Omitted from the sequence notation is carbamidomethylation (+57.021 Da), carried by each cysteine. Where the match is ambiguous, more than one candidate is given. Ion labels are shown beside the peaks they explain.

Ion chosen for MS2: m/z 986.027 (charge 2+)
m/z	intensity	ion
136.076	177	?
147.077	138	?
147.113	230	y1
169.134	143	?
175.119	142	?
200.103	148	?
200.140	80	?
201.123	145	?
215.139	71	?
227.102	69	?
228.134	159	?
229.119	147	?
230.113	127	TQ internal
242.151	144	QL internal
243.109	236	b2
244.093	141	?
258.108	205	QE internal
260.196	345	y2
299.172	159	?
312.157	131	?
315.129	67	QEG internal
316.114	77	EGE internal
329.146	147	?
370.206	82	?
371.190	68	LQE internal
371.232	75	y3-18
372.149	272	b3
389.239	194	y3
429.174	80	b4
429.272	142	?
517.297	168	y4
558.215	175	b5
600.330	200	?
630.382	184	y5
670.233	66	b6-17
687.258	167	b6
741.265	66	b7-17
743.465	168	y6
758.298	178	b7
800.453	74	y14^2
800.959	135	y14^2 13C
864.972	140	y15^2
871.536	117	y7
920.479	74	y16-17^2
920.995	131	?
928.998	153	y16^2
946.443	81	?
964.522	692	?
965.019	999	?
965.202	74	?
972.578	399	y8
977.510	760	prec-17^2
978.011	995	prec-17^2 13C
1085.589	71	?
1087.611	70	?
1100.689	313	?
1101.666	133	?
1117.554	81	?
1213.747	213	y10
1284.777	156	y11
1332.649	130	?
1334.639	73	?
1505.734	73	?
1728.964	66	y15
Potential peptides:
#1 (carb)-AQEGEEALKTQLLQELK: highly likely
PTMs: carbamylation on the N-terminus | Calculated monoisotopic mass: 1970.0320 Da | Matched intensity: 55% | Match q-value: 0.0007 | Protein match: CLIC N-terminal domain-containing protein (NEMVEDRAFT_v1g242968, A7S5C0) | Observed mass: 1970.039 Da | Order taken from the database: L8-K9

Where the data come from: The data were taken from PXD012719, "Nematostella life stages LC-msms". Source organism: Nematostella vectensis. The peptides result from digestion with trypsin. Instrument: Q Exactive; fragmentation: HCD.